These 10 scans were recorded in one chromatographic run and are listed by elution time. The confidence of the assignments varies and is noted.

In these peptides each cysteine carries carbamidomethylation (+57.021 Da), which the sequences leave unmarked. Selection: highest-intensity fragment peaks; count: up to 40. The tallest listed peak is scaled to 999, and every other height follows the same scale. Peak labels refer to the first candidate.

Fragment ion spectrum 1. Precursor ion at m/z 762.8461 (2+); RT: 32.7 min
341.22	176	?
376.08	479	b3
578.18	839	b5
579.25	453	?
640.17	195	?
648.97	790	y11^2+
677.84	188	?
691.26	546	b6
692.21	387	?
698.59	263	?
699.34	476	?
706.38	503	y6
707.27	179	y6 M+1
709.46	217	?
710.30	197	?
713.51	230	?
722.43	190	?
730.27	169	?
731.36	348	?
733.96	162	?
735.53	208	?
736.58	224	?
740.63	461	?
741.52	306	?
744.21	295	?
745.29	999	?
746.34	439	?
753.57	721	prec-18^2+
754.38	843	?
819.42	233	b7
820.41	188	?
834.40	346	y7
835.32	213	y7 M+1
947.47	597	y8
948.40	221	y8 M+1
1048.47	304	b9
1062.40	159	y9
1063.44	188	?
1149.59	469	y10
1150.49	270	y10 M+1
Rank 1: DIM(ox)SDLQQTNSEK
Confidence: very strong, 99%
Not ruled out: nothing close
Precursor mass error: +0.2 ppm | Order not fixed by the main ion series: D1-I2, Q8-T9, N10-K13

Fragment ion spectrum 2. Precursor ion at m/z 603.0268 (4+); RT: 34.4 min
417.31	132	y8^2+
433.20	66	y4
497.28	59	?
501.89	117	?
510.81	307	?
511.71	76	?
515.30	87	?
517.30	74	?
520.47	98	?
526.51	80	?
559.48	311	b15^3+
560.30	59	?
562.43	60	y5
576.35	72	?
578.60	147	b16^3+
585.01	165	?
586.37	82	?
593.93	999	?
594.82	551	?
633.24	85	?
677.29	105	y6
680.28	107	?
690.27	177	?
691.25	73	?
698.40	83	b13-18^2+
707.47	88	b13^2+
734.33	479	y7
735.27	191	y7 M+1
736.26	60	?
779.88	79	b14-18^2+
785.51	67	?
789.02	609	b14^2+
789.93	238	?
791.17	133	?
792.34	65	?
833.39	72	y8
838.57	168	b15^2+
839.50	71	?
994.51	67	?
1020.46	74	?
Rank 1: (ac)-HQGVMVGM(ox)GQKDSYVGDEAQSK
Confidence: moderate, 75%
Not ruled out: (ac)-HQGVM(ox)VGMGQKDSYVGDEAQSK, very weak, 15%
The peaks do not settle the modification site.

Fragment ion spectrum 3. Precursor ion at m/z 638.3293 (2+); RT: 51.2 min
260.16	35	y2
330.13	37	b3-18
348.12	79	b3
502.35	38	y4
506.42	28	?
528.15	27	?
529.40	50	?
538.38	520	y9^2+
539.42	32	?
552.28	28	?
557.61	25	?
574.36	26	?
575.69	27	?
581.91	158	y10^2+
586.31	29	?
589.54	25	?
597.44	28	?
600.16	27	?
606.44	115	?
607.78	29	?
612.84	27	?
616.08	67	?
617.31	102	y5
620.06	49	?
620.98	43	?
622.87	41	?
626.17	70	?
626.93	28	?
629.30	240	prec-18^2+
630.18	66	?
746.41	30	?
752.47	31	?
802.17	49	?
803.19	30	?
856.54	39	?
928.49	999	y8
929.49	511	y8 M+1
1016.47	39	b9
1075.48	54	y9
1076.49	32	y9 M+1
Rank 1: ISM(ox)PDVDLELK
Confidence: very strong, 99%
Not ruled out: nothing close
Precursor mass error: +1.0 ppm | Order not fixed by the main ion series: P4-V6, L8-E9, L10-K11

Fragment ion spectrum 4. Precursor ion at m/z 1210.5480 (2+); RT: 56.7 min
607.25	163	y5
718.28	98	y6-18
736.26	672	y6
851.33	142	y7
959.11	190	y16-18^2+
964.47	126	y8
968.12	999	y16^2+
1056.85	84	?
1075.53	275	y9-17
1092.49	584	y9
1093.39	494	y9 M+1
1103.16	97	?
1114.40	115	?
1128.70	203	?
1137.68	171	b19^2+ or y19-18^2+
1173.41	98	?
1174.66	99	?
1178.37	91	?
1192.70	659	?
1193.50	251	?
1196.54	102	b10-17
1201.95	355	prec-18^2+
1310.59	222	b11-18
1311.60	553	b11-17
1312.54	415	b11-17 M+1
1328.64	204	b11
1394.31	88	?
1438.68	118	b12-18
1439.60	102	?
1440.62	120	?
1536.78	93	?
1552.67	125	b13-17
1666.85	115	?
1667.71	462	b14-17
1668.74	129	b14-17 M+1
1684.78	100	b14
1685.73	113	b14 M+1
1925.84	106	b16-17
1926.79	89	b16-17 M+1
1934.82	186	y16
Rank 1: QLEDERNSLQDQLDEEMEAK
Confidence: strong, 90%
Not ruled out: nothing close
Precursor mass error: +0.2 ppm | Order not fixed by the main ion series: Q1-D4, E5-D11, E16-K20

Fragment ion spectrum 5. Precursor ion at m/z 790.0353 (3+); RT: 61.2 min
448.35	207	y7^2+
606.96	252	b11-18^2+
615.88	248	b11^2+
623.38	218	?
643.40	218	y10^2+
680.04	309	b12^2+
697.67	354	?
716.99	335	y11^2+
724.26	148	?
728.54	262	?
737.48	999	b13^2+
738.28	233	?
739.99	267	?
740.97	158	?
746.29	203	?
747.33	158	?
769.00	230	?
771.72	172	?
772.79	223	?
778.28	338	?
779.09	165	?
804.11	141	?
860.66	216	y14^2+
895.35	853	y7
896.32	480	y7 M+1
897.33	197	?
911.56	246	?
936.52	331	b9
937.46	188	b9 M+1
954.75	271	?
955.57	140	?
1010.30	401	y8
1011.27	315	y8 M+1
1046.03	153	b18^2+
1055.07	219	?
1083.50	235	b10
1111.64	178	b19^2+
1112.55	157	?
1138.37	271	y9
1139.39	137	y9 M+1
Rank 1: ILAHLTGTEFM(ox)QDPDEEFMK
Confidence: strong, 90%
Not ruled out: nothing close
Precursor mass error: +3.3 ppm | Order not fixed by the main ion series: I1-T6, G7-E9, P14-F18

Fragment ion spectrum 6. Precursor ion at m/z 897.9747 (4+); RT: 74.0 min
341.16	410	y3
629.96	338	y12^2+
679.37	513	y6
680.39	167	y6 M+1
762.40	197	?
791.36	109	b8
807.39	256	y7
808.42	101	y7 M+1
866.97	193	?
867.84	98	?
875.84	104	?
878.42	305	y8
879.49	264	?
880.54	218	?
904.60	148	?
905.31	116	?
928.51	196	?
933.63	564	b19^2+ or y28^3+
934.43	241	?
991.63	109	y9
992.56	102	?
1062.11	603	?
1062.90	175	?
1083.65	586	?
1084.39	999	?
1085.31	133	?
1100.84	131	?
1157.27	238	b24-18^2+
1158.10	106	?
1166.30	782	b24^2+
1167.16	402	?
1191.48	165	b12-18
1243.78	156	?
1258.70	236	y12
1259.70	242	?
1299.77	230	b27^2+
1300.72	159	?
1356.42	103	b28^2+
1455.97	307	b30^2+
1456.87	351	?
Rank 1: SPASSTFLPSPHSSAGPQEPPASLPGLIAQPQLPPK
Confidence: weak, 60%
Not ruled out: nothing close

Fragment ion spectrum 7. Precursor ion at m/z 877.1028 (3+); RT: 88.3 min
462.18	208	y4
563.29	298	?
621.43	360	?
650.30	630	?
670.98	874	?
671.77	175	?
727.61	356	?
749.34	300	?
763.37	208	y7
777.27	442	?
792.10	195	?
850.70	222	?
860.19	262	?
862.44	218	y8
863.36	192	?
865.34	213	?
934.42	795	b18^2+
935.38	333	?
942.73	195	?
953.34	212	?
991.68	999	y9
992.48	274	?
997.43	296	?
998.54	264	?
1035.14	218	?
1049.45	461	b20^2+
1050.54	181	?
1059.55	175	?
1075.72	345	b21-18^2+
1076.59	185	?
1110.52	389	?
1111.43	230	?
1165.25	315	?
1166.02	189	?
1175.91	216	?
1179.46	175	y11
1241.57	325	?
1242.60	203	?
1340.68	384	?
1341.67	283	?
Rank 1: GTGLFPSNFVTTDLSTEVETATVDK
Confidence: weak, 60%
Not ruled out: nothing close

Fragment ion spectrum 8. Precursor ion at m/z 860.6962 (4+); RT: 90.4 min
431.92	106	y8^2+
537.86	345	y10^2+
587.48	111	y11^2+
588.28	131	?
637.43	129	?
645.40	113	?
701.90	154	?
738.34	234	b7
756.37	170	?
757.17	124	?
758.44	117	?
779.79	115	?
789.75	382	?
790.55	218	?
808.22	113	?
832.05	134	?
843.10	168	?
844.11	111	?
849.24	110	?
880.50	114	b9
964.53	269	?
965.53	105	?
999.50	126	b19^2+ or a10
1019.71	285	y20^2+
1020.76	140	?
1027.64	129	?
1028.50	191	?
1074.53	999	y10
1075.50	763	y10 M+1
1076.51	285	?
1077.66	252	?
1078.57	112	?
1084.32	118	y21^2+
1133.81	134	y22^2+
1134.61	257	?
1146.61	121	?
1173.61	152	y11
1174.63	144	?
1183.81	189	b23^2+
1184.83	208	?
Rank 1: ALQDPNVAAFM(ox)VEPIQGEAGVIVPDPGYLTGVR
Confidence: strong, 90%
Not ruled out: nothing close
Precursor mass error: +1.8 ppm | Order not fixed by the main ion series: A1-V7, F10-M11, P14-I22, P24-D25, P26-R33

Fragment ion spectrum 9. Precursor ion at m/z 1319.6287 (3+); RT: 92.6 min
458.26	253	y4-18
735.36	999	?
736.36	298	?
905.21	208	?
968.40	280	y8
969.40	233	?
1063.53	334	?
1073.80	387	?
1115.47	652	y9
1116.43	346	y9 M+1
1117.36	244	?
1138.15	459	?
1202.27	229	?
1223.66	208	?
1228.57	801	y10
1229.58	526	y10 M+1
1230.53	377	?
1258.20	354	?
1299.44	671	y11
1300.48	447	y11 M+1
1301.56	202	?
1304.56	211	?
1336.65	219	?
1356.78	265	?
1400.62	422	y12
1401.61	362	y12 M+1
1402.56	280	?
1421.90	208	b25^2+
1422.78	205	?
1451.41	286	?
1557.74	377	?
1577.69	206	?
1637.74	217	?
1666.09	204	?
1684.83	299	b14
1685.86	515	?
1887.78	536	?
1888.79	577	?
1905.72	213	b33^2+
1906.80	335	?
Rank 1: WVQTLSDQVQEELQSSQVTQELTALM(ox)EDTM(ox)TEVK
Confidence: weak, 60%
Not ruled out: nothing close

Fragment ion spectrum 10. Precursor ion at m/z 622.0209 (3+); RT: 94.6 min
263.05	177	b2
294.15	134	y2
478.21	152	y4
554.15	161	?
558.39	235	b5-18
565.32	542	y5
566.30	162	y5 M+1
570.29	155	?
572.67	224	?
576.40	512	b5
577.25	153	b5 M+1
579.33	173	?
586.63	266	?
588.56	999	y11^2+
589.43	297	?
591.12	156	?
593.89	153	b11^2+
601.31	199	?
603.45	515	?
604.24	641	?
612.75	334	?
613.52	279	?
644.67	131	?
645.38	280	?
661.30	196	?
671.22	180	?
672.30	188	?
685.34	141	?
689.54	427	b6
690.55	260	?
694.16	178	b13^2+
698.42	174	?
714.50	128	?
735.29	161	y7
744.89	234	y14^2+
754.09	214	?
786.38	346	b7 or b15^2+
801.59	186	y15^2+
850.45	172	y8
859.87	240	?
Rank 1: VYISLLPLDDGLSLAFK
Confidence: very strong, 99%
Not ruled out: nothing close
Precursor mass error: +0.8 ppm | Order not fixed by the main ion series: V1-Y2, S4-L5, P7-D9, L14-A15, F16-K17

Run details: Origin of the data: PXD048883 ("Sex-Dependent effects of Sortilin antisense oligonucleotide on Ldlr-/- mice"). The sample was sourced from Mus musculus. Conditions of this sample: material: aortic arch; genotype: Ldlr knockout; medium: high-fat diet; time: 15 weeks of treatment; treatment: control antisense oligonucleotide (ASO-CT). Protein digestion was performed with trypsin. Instrument: Orbitrap Fusion Lumos (fragmentation by CID). Fragment masses are of low resolution, good to about 0.5 m/z.